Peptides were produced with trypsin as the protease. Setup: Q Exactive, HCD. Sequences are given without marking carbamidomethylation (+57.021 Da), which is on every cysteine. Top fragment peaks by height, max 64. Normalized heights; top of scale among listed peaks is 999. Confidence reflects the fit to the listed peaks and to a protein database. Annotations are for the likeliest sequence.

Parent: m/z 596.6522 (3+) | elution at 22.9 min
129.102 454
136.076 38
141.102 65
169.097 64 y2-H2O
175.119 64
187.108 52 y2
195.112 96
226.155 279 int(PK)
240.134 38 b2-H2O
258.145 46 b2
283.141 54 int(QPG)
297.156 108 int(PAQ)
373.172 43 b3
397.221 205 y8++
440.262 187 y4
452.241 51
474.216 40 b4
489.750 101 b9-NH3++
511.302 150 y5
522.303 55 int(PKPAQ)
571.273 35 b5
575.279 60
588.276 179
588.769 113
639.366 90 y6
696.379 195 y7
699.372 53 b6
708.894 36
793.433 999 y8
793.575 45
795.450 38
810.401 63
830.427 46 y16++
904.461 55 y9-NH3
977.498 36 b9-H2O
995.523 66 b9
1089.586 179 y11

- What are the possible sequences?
  KEDTPKPAQPGQAPRPA
Estimated confidence: 0.99

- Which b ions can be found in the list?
  b2, b3, b4, b5, b6 and b9.

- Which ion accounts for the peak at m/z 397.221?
  m/z 397.221 is assigned as y8++, that is, the last 8 residues (PGQAPRPA), charge 2+.

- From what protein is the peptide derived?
  Small ribosomal subunit protein eS26x (RPS26C, Q9LYK9), residues 105 to 121 (shared; other genes: 2).

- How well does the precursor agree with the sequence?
  Compared with the calculated m/z (596.6515), the error amounts to +1.2 ppm.